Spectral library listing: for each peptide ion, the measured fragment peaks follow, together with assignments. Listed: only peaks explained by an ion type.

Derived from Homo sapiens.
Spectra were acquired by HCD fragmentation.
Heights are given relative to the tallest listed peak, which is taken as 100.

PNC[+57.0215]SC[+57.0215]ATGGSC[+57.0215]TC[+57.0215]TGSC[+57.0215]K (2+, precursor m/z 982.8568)
133.043 / 12 [imm. C(cam)]
147.112 / 13 [y_1]
212.103 / 87 [b_2]
275.079 / 11 [internal-NC[+57.0215]]
307.143 / 38 [y_2]
344.138 / 13 [a_3]
372.134 / 49 [b_3]
394.174 / 14 [y_3]
451.196 / 44 [y_4]
459.166 / 14 [b_4]
552.246 / 34 [y_5]
690.234 / 11 [b_6]
712.273 / 26 [y_6]
773.273 / 11 [b_7-H2O]
813.322 / 23 [y_7]
973.353 / 24 [y_8]
974.339 / 31 [parent-NH3++]
1060.373 / 11 [y_9]
1117.401 / 26 [y_10]
1174.423 / 100 [y_11]
1275.481 / 66 [y_12]
1346.522 / 48 [y_13]
1506.536 / 33 [y_14]
1593.576 / 25 [y_15]
1753.606 / 13 [y_16]
Confidence: 99%

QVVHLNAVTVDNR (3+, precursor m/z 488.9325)
110.071 / 37 [imm. H]
175.118 / 25 [y_1]
210.123 / 7 [b_2-H2O]
237.133 / 7 [internal-VH]
272.133 / 23 [y_2-NH3]
289.160 / 100 [y_2]
309.191 / 9 [b_3-H2O]
337.191 / 47 [b_6-H2O++]
372.709 / 30 [b_7-H2O++]
404.187 / 19 [y_3]
446.250 / 26 [b_4-H2O]
447.233 / 13 [b_4-NH3]
503.254 / 17 [y_4]
604.302 / 88 [y_5]
674.360 / 26 [b_6-NH3]
703.368 / 13 [y_6]
744.409 / 8 [b_7-H2O]
745.398 / 30 [b_7-NH3]
762.427 / 7 [b_7]
774.404 / 7 [y_7]
888.449 / 7 [y_8]
Confidence: 99%

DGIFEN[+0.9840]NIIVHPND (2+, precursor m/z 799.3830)
110.072 / 22 [imm. H]
120.082 / 95 [imm. F]
173.057 / 12 [b_2]
212.104 / 20 [internal-PN]
230.078 / 15 [y_2-H2O]
235.120 / 37 [internal-HP]
248.089 / 9 [y_2]
249.124 / 45 [internal-FE-CO]
258.146 / 52 [a_3]
277.120 / 45 [internal-FE]
286.141 / 100 [b_3]
328.116 / 16 [y_3-NH3]
343.164 / 17 [internal-N[+0.9840]NI]
345.143 / 95 [y_3]
350.220 / 56 [internal-IVH]
392.147 / 12 [internal-FEN[+0.9840]]
463.306 / 10 [internal-IIVH]
464.191 / 68 [y_4-H2O]
482.203 / 45 [y_4]
581.272 / 34 [y_5]
694.357 / 62 [y_6]
807.441 / 27 [y_7]
921.481 / 19 [y_8]
1036.513 / 62 [y_9]
1147.550 / 15 [y_10-H2O]
1165.552 / 30 [y_10]
1312.633 / 18 [y_11]
Confidence: 95%